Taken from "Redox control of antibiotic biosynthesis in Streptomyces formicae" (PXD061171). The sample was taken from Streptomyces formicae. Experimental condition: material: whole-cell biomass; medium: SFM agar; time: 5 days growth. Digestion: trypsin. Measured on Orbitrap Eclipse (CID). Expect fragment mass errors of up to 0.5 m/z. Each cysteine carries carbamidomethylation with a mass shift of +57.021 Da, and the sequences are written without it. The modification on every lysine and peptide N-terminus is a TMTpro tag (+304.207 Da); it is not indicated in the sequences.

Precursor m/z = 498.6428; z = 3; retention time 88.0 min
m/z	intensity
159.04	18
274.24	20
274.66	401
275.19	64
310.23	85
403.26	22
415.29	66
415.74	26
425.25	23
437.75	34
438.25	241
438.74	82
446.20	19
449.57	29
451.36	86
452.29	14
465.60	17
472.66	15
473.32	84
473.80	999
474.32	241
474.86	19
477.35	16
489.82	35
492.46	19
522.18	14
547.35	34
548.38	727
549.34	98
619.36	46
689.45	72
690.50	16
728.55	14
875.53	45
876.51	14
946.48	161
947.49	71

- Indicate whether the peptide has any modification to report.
  Negative.

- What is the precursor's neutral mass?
  That works out to 1492.907 Da: (m/z − 1.00728) × 3.

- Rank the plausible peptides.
  VWVWAPK (prob. 0.99)

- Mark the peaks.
  y2²⁺: 274.66
y3²⁺: 310.23
y4²⁺: 403.26
b4²⁺: 438.25
y1: 451.36
y1 isotope: 452.29
b5²⁺: 473.80
y2: 548.38
y2 isotope: 549.34
y3: 619.36
b3: 689.45
b3 isotope: 690.50
b4: 875.53
b4 isotope: 876.51
b5: 946.48
b5 isotope: 947.49

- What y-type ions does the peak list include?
  y1, y2, y3 and y4.